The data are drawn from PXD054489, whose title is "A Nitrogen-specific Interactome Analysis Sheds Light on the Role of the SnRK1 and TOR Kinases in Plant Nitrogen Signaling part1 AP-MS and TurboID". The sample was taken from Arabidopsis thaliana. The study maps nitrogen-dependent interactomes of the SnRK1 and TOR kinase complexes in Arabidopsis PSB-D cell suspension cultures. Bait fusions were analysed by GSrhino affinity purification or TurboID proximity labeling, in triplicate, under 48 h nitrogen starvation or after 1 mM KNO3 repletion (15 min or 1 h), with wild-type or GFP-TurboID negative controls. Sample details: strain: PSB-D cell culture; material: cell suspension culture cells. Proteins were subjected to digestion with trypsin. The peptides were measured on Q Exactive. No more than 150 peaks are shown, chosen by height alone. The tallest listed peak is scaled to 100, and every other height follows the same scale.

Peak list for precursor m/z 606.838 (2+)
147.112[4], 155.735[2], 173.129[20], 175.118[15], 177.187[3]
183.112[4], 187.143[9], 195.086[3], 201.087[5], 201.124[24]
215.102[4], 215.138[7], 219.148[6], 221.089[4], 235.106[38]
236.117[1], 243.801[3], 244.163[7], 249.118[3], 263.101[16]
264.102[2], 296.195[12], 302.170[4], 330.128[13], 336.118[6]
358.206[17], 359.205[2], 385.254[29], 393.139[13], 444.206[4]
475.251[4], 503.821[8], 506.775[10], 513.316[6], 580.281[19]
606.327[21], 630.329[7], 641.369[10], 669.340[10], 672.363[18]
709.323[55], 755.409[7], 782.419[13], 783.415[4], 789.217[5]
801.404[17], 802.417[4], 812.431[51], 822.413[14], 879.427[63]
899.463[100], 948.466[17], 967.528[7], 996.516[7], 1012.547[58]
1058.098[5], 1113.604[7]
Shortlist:
1. VTLSGNQQPIR (99%)
Modifications: none
Explained intensity: 45%
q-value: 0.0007
Precursor neutral mass: 1211.661 Da
Labelled peaks: 173.129 a2 | 175.118 y1 | 183.112 b2-H2O | 187.143 int. TL-CO | 201.124 b2 | 215.138 int. TL | 296.195 b3-H2O | 302.170 int. TLS | 385.254 y3 | 506.775 y9^2+ | 513.316 y4 | 641.369 y5 | 755.409 y6 | 812.431 y7 | 899.463 y8 | 1012.547 y9 | 1113.604 y10
Further peaks fit a co-eluting peptide: DFFEGKEPNK (2+), giving 147.112 y1 | 263.101 b2 | 358.206 y3 | 672.363 y6 | 801.404 y7 | 948.466 y8